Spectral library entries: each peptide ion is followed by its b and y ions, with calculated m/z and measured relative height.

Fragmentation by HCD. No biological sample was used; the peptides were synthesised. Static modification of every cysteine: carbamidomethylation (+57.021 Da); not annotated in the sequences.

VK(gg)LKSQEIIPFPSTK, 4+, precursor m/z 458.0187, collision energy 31
147.113 , 9.0 = y1 | 216.626 , 18.0 = y4^2+ | 248.160 , 15.0 = y2 | 335.193 , 17.0 = y3 | 338.687 , 12.0 = y6^2+
342.214 , 6.0 = b2 | 399.745 , 3.0 = b6^2+ | 432.245 , 100.0 = y4 | 455.298 , 3.0 = b3 | 464.267 , 34.0 = b7^2+
520.809 , 70.0 = b8^2+ | 577.351 , 28.0 = b9^2+ | 579.314 , 8.0 = y5 | 580.322 , 3.0 = y10^2+ | 583.393 , 1.0 = b4
625.877 , 1.0 = b10^2+ | 676.366 , 31.0 = y6 | 699.411 , 6.0 = b11^2+ | 789.451 , 1.0 = y7 | 798.483 , 3.0 = b6
927.526 , 17.0 = b7 | 1040.610 , 17.0 = b8 | 1153.694 , 2.0 = b9

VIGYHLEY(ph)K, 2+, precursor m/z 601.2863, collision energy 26
147.113 , 6.0 = y1 | 213.160 , 29.0 = b2 | 270.181 , 14.0 = b3 | 385.168 , 10.0 = y5^2+ | 390.142 , 26.0 = y2
433.245 , 3.0 = b4 | 466.699 , 8.0 = y6^2+ | 495.210 , 98.0 = y7^2+ | 519.185 , 10.0 = y3 | 551.752 , 64.0 = y8^2+
570.303 , 9.0 = b5 | 632.269 , 20.0 = y4 | 683.388 , 5.0 = b6 | 769.328 , 34.0 = y5 | 812.430 , 17.0 = b7
932.391 , 8.0 = y6 | 989.413 , 100.0 = y7 | 1055.460 , 5.0 = b8 | 1102.497 , 6.0 = y8

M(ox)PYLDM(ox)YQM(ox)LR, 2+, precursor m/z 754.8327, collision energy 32
175.119 , 51.6 = y1 | 245.095 , 78.1 = b2 | 288.203 , 20.3 = y2 | 408.159 , 96.9 = b3 | 435.238 , 29.7 = y3
521.243 , 18.8 = b4 | 551.257 , 9.4 = y8^2+ | 563.297 , 43.8 = y4 | 632.789 , 9.4 = y9^2+ | 681.315 , 53.1 = y10^2+
726.360 , 54.7 = y5 | 873.396 , 31.2 = y6 | 988.423 , 100.0 = y7 | 1101.507 , 62.5 = y8 | 1264.570 , 28.1 = y9
1361.623 , 10.9 = y10

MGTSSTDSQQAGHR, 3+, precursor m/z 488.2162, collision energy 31
156.593 , 2.0 = y2^2+ | 175.119 , 23.0 = y1 | 185.103 , 2.0 = y3^2+ | 189.069 , 39.0 = b2 | 220.622 , 3.0 = y4^2+
290.117 , 16.0 = b3 | 312.178 , 12.0 = y2 | 369.199 , 64.0 = y3 | 392.196 , 14.0 = y7^2+ | 440.236 , 87.0 = y4
449.710 , 10.0 = y8^2+ | 500.234 , 32.0 = y9^2+ | 543.750 , 58.0 = y10^2+ | 568.295 , 72.0 = y5 | 587.266 , 66.0 = y11^2+
637.790 , 37.0 = y12^2+ | 666.300 , 100.0 = y13^2+ | 696.354 , 22.0 = y6 | 783.386 , 39.0 = y7 | 898.413 , 36.0 = y8
999.460 , 26.0 = y9 | 1086.492 , 15.0 = y10 | 1173.524 , 8.0 = y11

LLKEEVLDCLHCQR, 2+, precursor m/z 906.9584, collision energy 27
175.119 , 11.0 = y1 | 227.175 , 5.0 = b2 | 303.178 , 11.0 = y2 | 355.270 , 9.0 = b3 | 463.208 , 24.0 = y3
484.313 , 17.0 = b4 | 600.267 , 32.0 = y4 | 613.356 , 13.0 = b5 | 712.424 , 25.0 = b6 | 729.827 , 6.0 = y11^2+
793.874 , 100.0 = y12^2+ | 825.508 , 19.0 = b7 | 850.416 , 17.0 = y13^2+ | 873.382 , 44.0 = y6 | 940.535 , 19.0 = b8
988.409 , 50.0 = y7 | 1101.493 , 60.0 = y8 | 1200.561 , 32.0 = y9 | 1213.650 , 11.0 = b10 | 1329.604 , 26.0 = y10
1350.709 , 17.0 = b11 | 1458.646 , 37.0 = y11 | 1510.739 , 6.0 = b12 | 1586.741 , 7.0 = y12 | 1638.798 , 5.0 = b13

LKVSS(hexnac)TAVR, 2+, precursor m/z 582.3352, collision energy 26
175.119 , 4.0 = y1 | 242.186 , 63.0 = b2 | 341.255 , 21.0 = b3 | 428.287 , 4.0 = b4 | 446.272 , 4.0 = y4
525.793 , 18.0 = y8^2+ | 736.384 , 3.0 = y5 | 823.416 , 31.0 = y6 | 922.484 , 100.0 = y7

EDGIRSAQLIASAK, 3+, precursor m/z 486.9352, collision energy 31
147.113 , 46.0 = y1 | 218.150 , 20.0 = y2 | 245.077 , 8.0 = b2 | 245.155 , 8.0 = y5^2+ | 305.182 , 36.0 = y3
376.219 , 100.0 = y4 | 489.303 , 82.0 = y5 | 522.812 , 20.0 = y10^2+ | 579.354 , 7.0 = y11^2+ | 602.387 , 58.0 = y6
607.864 , 55.0 = y12^2+ | 656.846 , 6.0 = b13^2+ | 665.378 , 26.0 = y13^2+ | 729.353 , 10.0 = b7 | 730.446 , 11.0 = y7
857.411 , 7.0 = b8 | 970.495 , 5.0 = b9

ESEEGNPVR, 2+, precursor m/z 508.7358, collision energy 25
175.119 , 11.0 = y1 | 217.082 , 9.0 = b2 | 274.187 , 5.0 = y2 | 336.177 , 2.0 = y6^2+ | 346.124 , 5.0 = b3
371.240 , 100.0 = y3 | 400.698 , 5.0 = y7^2+ | 444.215 , 6.0 = y8^2+ | 475.167 , 3.0 = b4 | 485.283 , 15.0 = y4
542.305 , 68.0 = y5 | 646.231 , 2.0 = b6 | 671.347 , 32.0 = y6 | 800.390 , 16.0 = y7 | 887.422 , 3.0 = y8

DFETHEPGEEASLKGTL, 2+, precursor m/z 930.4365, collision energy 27
263.103 , 7.7 = b2 | 392.145 , 3.8 = b3 | 418.266 , 38.5 = y4 | 493.193 , 3.8 = b4 | 531.350 , 7.7 = y5
586.231 , 7.7 = b10^2+ | 618.382 , 7.7 = y6 | 621.749 , 3.8 = b11^2+ | 630.252 , 23.1 = b5 | 665.265 , 3.8 = b12^2+
684.344 , 19.2 = y13^2+ | 689.419 , 3.8 = y7 | 734.868 , 15.4 = y14^2+ | 759.294 , 100.0 = b6 | 799.389 , 7.7 = y15^2+
814.365 , 23.1 = b15^2+ | 864.889 , 30.8 = b16^2+ | 872.923 , 11.5 = y16^2+ | 1042.411 , 7.7 = b9 | 1101.579 , 69.2 = y11
1171.454 , 7.7 = b10 | 1230.621 , 7.7 = y12 | 1242.491 , 7.7 = b11 | 1329.523 , 7.7 = b12 | 1367.680 , 3.8 = y13
1442.607 , 7.7 = b13

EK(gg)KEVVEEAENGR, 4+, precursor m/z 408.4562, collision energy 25
173.595 , 3.0 = y3^2+ | 175.119 , 8.0 = y1 | 232.140 , 25.0 = y2 | 238.117 , 2.0 = y4^2+ | 273.635 , 3.0 = y5^2+
346.183 , 100.0 = y3 | 364.701 , 1.0 = b5^2+ | 414.235 , 5.0 = b6^2+ | 475.226 , 61.0 = y4 | 478.756 , 17.0 = b7^2+
500.283 , 2.0 = b3 | 543.277 , 19.0 = b8^2+ | 546.263 , 14.0 = y5 | 578.796 , 8.0 = b9^2+ | 629.325 , 3.0 = b4
675.306 , 3.0 = y6 | 728.394 , 10.0 = b5 | 827.462 , 11.0 = b6 | 956.505 , 5.0 = b7 | 1085.547 , 2.0 = b8

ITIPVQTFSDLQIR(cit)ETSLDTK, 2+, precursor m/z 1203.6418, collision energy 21
248.160 , 5.0 = y2 | 363.187 , 7.0 = y3 | 524.344 , 1.0 = b5 | 563.304 , 4.0 = y5 | 652.403 , 4.0 = b6
664.351 , 4.0 = y6 | 753.451 , 3.0 = b7 | 793.394 , 5.0 = y7 | 900.519 , 1.0 = b8 | 950.479 , 10.0 = y8
1040.034 , 100.0 = y18^2+ | 1063.563 , 5.0 = y9 | 1096.576 , 12.0 = y19^2+ | 1102.578 , 2.0 = b10 | 1130.589 , 1.0 = b20^2+
1191.622 , 4.0 = y10 | 1304.706 , 3.0 = y11 | 1343.721 , 3.0 = b12 | 1419.733 , 2.0 = y12 | 1456.805 , 3.0 = b13
1506.765 , 6.0 = y13 | 1653.833 , 2.0 = y14 | 1754.881 , 3.0 = y15

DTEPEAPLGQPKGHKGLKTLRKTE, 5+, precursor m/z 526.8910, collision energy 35
148.060 , 53.0 = y1 | 216.134 , 4.0 = y5^3+ | 217.082 , 38.0 = b2 | 249.108 , 4.0 = y2 | 346.124 , 5.0 = b3
377.203 , 3.0 = y3 | 438.269 , 5.0 = y7^2+ | 523.322 , 13.0 = y9^2+ | 531.658 , 32.0 = y14^3+ | 587.369 , 16.0 = y10^2+
593.351 , 29.0 = y16^3+ | 631.046 , 33.0 = y17^3+ | 663.397 , 100.0 = y18^3+ | 684.410 , 21.0 = y12^2+ | 687.076 , 34.0 = y19^3+
730.090 , 12.0 = y20^3+ | 747.436 , 18.0 = y6 | 748.457 , 13.0 = y13^2+ | 796.983 , 68.0 = y14^2+ | 875.531 , 10.0 = y7
889.523 , 26.0 = y16^2+ | 946.065 , 13.0 = y17^2+ | 994.592 , 7.0 = y18^2+ | 1045.636 , 11.0 = y9 | 1173.731 , 5.0 = y10

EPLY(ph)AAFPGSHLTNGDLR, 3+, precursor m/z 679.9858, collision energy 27
175.119 , 2.0 = y1 | 227.103 , 1.0 = b2 | 288.203 , 24.0 = y2 | 460.251 , 1.0 = y4 | 463.246 , 3.0 = y8^2+
506.762 , 1.0 = y9^2+ | 535.273 , 4.0 = y10^2+ | 574.294 , 2.0 = y5 | 583.799 , 100.0 = y11^2+ | 625.766 , 1.0 = b11^2+
657.333 , 44.0 = y12^2+ | 675.342 , 7.0 = y6 | 692.852 , 31.0 = y13^2+ | 725.291 , 1.0 = b6 | 728.371 , 50.0 = y14^2+
788.426 , 5.0 = y7 | 849.885 , 21.0 = y15^2+ | 872.359 , 2.0 = b7 | 875.877 , 2.0 = b16^2+ | 906.427 , 12.0 = y16^2+
925.485 , 2.0 = y8 | 1069.538 , 1.0 = y10 | 1166.591 , 5.0 = y11